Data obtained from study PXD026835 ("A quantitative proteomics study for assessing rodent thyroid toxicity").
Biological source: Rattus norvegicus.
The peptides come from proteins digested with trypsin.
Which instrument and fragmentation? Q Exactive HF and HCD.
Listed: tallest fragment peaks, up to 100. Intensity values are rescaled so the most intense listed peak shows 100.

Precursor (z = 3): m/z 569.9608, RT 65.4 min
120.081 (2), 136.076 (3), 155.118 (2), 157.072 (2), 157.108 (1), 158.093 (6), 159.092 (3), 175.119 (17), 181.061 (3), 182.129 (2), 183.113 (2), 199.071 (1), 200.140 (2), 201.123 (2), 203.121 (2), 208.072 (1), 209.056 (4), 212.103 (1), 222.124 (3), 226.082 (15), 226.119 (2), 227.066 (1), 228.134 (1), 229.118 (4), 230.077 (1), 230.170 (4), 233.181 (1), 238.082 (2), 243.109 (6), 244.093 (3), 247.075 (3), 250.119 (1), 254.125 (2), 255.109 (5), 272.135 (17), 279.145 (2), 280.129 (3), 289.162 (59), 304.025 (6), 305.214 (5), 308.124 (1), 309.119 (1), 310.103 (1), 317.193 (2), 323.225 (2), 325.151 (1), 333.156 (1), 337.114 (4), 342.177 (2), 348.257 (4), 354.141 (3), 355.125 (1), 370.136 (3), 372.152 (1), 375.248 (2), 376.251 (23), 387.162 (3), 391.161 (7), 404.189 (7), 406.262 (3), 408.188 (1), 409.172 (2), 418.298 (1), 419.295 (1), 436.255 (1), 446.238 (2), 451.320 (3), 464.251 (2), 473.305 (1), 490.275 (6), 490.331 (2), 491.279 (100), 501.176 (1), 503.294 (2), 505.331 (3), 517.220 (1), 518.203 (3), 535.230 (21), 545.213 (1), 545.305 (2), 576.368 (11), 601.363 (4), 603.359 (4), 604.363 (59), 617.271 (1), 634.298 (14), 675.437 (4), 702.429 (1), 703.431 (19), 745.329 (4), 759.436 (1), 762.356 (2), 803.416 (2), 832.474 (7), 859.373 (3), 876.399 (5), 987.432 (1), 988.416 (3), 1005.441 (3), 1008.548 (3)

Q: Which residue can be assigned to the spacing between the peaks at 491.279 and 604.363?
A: Taking the difference yields 113.084, in agreement with leucine or isoleucine (L/I), residue mass 113.084.

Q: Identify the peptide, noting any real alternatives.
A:
1) (tmtpro)-ADIVENQVMDNR (confident)

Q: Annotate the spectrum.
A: y1 at 175.119, y2 at 289.162, y3 at 404.189, y4 at 535.230, y5 at 634.298, y6 at 762.356, y7 at 876.399, y8 at 1005.441, b1 at 376.251, b2 at 491.279, b3 at 604.363, b4 at 703.431, b5 at 832.474, y1-H2O at 157.108, y1-NH3 at 158.093, y2-NH3 at 272.135, y3-NH3 at 387.162, y4-H2O at 517.220, y4-NH3 at 518.203, y5-NH3 at 617.271, y6-NH3 at 745.329, y7-NH3 at 859.373, y8-H2O at 987.432, y8-NH3 at 988.416, a1 at 348.257, a3 at 576.368, a4 at 675.437, int(QV-CO) at 200.140, int(DI-CO) at 201.123, int(EN-H2O) at 226.082, int(QV) at 228.134, int(DI) at 229.118, int(DN) at 230.077, int(NQ) at 243.109, int(EN) at 244.093, int(MD) at 247.075, int(NQV) at 342.177, int(ENQ-H2O) at 354.141, int(ENQ) at 372.152, intact tag at 305.214

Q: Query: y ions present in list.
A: y1, y2, y3, y4, y5, y6, y7 and y8.

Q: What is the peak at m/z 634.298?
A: What appears at m/z 634.298 is y5, namely the last 5 residues (VMDNR), charge 1+.

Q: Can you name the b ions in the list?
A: b1, b2, b3, b4 and b5.